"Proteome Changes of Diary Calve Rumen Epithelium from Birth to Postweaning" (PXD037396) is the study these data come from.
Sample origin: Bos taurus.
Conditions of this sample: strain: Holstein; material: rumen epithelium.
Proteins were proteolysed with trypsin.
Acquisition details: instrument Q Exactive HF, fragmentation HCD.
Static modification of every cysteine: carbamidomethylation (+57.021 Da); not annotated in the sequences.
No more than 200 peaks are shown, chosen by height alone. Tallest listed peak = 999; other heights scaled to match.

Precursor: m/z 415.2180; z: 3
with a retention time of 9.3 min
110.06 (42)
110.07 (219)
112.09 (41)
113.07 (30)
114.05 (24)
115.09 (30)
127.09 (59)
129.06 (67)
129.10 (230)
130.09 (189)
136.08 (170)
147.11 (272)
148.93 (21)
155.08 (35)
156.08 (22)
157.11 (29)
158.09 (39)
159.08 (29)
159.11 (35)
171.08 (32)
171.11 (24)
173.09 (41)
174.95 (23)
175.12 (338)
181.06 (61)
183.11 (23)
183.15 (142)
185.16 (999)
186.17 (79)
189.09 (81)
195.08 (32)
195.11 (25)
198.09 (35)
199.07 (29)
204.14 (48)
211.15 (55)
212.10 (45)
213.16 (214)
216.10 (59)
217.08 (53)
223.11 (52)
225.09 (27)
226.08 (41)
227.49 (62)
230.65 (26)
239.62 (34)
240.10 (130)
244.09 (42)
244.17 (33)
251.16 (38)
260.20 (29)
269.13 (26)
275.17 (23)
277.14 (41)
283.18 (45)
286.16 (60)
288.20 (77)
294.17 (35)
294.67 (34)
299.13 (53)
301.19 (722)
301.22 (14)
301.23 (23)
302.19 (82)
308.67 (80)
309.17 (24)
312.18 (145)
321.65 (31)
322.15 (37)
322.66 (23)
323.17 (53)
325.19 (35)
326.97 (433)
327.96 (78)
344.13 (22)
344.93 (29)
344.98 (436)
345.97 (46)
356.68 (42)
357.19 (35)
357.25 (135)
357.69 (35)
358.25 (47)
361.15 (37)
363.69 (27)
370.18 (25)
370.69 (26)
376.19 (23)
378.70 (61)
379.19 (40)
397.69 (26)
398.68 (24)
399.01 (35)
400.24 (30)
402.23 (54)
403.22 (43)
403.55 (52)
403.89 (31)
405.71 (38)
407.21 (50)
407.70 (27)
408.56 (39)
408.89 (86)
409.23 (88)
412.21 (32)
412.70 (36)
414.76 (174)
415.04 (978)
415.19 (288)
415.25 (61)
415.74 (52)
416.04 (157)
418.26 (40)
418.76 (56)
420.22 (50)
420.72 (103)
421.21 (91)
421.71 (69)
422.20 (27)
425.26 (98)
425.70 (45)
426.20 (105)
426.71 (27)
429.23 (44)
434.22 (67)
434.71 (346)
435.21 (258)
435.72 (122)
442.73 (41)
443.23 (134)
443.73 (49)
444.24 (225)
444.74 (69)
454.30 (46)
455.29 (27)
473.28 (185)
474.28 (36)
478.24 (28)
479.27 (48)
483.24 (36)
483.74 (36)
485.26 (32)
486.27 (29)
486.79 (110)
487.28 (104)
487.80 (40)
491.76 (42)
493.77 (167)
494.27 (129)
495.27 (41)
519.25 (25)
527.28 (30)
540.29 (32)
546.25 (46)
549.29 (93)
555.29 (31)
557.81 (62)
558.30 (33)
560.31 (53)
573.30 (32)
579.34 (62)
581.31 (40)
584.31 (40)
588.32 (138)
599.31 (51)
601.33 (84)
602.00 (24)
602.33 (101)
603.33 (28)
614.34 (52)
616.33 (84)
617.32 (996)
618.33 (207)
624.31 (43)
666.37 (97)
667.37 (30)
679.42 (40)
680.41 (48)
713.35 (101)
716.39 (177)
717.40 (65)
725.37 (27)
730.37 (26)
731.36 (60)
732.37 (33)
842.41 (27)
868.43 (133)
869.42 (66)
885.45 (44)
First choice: EQVREEGQLR
ID confidence: good, 90%
Modifications: none; Elemental formula: C50H86N18O19; Calculated mass: 1242.6317 Da; Precursor error: +0.4 ppm; Intensity explained: 13%; Backbone bonds with an ion: 8 of 9; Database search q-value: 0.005; Stretches of unproven order: G7-Q8
Fragment assignments: [(112.09, "Imm-R-NH3"), (157.11, "y1-H2O"), (158.09, "y1-NH3"), (175.12, "y1"), (240.10, "b2-H2O"), (288.20, "y2"), (444.24, "y7++"), (444.74, "y7++ 13C"), (473.28, "y4"), (474.28, "y4 13C"), (485.26, "y8-NH3++"), (493.77, "y8++"), (494.27, "y8++ 13C"), (495.27, "b4-H2O"), (549.29, "y9-NH3++"), (557.81, "y9++"), (558.30, "y9++ 13C"), (584.31, "y5-H2O"), (602.33, "y5"), (624.31, "b5-H2O"), (713.35, "y6-H2O"), (731.36, "y6"), (732.37, "y6 13C")]
Probably mixed in: LVGGTTPGK (2+), giving y1 147.11, y2 204.14, b2 213.16, y3 301.19, y4 402.23, y7 617.32, y8 716.39